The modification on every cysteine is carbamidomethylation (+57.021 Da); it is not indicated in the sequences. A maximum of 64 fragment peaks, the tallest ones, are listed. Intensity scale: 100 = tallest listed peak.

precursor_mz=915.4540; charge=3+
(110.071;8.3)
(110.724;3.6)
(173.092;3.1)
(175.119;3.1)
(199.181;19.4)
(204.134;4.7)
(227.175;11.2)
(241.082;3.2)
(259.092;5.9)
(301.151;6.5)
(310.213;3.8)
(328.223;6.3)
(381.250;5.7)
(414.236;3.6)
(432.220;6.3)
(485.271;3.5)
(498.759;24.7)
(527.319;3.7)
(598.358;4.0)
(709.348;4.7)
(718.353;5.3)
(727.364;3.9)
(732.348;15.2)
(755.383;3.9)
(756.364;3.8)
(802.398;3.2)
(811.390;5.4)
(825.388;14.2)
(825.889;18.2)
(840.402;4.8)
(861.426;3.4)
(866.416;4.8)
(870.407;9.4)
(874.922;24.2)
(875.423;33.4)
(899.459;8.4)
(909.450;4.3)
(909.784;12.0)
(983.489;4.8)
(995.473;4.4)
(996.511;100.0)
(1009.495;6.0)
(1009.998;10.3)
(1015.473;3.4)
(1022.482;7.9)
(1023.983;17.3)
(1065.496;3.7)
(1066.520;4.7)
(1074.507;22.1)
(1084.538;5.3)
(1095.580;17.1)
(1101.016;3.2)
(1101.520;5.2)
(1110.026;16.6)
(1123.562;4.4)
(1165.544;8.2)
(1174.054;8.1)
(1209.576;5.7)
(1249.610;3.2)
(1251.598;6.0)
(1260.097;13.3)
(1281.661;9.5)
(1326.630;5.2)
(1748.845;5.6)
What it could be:
#1 EEIQNIGKNDNAHWVPPVVGDQER: 90%
Calculated monoisotopic mass: 2743.3314 Da; Bond coverage: 10 of 23; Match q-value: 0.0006; From protein: Condensin complex subunit dpy-26 (dpy-26, G5EGE9); Species: Caenorhabditis elegans
Fragment assignments:
(110.071;8.3) "immonium H"
(110.724;3.6) "unknown"
(173.092;3.1) "unknown"
(175.119;3.1) "y(1)"
(199.181;19.4) "unknown"
(204.134;4.7) "unknown"
(227.175;11.2) "unknown"
(241.082;3.2) "b(2)-18"
(259.092;5.9) "b(2)"
(301.151;6.5) "unknown"
(310.213;3.8) "unknown"
(328.223;6.3) "unknown"
(381.250;5.7) "unknown"
(414.236;3.6) "unknown"
(432.220;6.3) "y(3)"
(485.271;3.5) "unknown"
(498.759;24.7) "y(9)^2+"
(527.319;3.7) "unknown"
(598.358;4.0) "unknown"
(709.348;4.7) "b(6)-18"
(718.353;5.3) "unknown"
(727.364;3.9) "b(6)"
(732.348;15.2) "b(13)^2+"
(755.383;3.9) "unknown"
(756.364;3.8) "unknown"
(802.398;3.2) "y(7)"
(811.390;5.4) "unknown"
(825.388;14.2) "b(14)^2+"
(825.889;18.2) "b(14)^2+ isotope"
(840.402;4.8) "unknown"
(861.426;3.4) "unknown"
(866.416;4.8) "b(15)-17^2+"
(870.407;9.4) "unknown"
(874.922;24.2) "b(15)^2+"
(875.423;33.4) "b(15)^2+ isotope"
(899.459;8.4) "y(8)"
(909.450;4.3) "p-18^3+"
(909.784;12.0) "p-17^3+"
(983.489;4.8) "unknown"
(995.473;4.4) "unknown"
(996.511;100.0) "y(9)"
(1009.495;6.0) "y(18)^2+"
(1009.998;10.3) "y(18)^2+ isotope"
(1015.473;3.4) "unknown"
(1022.482;7.9) "unknown"
(1023.983;17.3) "unknown"
(1065.496;3.7) "unknown"
(1066.520;4.7) "unknown"
(1074.507;22.1) "unknown"
(1084.538;5.3) "unknown"
(1095.580;17.1) "y(10)"
(1101.016;3.2) "unknown"
(1101.520;5.2) "unknown"
(1110.026;16.6) "unknown"
(1123.562;4.4) "unknown"
(1165.544;8.2) "unknown"
(1174.054;8.1) "unknown"
(1209.576;5.7) "unknown"
(1249.610;3.2) "unknown"
(1251.598;6.0) "unknown"
(1260.097;13.3) "unknown"
(1281.661;9.5) "y(11)"
(1326.630;5.2) "b(12)"
(1748.845;5.6) "b(15)"

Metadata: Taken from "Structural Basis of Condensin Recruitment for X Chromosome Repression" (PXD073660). Source organism: Caenorhabditis elegans. The sample: treatment: BS3 cross-linking; dose: 0.5 mM BS3; extract: in-gel trypsin digest of cross-linked bands. The peptides result from digestion with trypsin. Spectra were acquired on Orbitrap Ascend.